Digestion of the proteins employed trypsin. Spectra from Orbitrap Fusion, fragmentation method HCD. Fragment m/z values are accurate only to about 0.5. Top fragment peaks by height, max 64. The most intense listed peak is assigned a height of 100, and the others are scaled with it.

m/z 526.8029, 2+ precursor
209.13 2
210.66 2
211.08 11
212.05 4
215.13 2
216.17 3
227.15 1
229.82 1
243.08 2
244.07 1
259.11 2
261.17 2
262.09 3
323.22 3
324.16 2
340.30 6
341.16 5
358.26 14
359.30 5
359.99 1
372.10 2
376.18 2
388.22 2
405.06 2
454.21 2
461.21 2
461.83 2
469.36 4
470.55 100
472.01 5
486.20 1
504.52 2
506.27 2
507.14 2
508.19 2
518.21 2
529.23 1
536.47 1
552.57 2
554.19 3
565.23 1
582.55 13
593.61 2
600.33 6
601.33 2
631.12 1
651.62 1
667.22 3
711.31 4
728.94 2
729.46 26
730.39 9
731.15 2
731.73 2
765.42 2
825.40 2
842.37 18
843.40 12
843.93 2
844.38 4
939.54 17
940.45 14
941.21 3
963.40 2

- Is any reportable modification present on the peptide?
  Nope.

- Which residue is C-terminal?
  Lysine [K].

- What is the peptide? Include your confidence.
  IPLEELPNK
Conf.: 99%

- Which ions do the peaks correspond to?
  358.26: y3 +PNK, 600.33: y5 +EL, 729.46: y6 +E, 842.37: y7 +L, 939.54: y8 +P, 470.55: y8(2+), 211.08: b2 +IP, 582.55: b5 +LEE, 340.30: y3-18, 711.31: y6-18, 601.33: y5+i, 730.39: y6+i, 843.40: y7+i

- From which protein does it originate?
  Calcium sensing receptor, chloroplastic (CAS, Q9FN48), residues 265 to 273 (shared; other genes: 2).

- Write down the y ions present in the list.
  y3, y5, y6, y7 and y8.

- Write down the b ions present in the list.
  b2 and b5.

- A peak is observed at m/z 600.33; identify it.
  Peak m/z 600.33 -> y5: the last 5 residues (ELPNK), charge 1+.